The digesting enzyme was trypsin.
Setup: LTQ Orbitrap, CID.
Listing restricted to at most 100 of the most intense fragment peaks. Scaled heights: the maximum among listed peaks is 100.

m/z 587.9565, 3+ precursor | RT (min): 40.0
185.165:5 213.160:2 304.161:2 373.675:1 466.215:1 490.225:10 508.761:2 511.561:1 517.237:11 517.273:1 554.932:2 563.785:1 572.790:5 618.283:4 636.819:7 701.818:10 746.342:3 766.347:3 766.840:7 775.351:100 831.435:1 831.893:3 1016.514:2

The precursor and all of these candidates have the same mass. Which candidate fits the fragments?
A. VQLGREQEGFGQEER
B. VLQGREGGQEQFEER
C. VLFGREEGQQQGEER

Option C: VLFGREEGQQQGEER. Matches (b and y ions) = 4 for A, 4 for B and 15 for C.

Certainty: very high, 99%
Fragment ions:
m/z 775.351: y13++
m/z 517.237: y13+++
m/z 490.225: y4+
m/z 701.818: y12++
m/z 636.819: b11++
m/z 766.840: y13-NH3++
m/z 572.790: b10++
m/z 185.165: a2+
m/z 618.283: y5+
m/z 831.893: y14++
m/z 766.347: y13-H2O++
m/z 746.342: y6+
m/z 508.761: b9++
m/z 304.161: y2+
m/z 213.160: b2+
m/z 1016.514: b9+
m/z 554.932: y14+++
m/z 466.215: y8++
m/z 831.435: b7+
m/z 373.675: y6++
m/z 563.785: b10-H2O++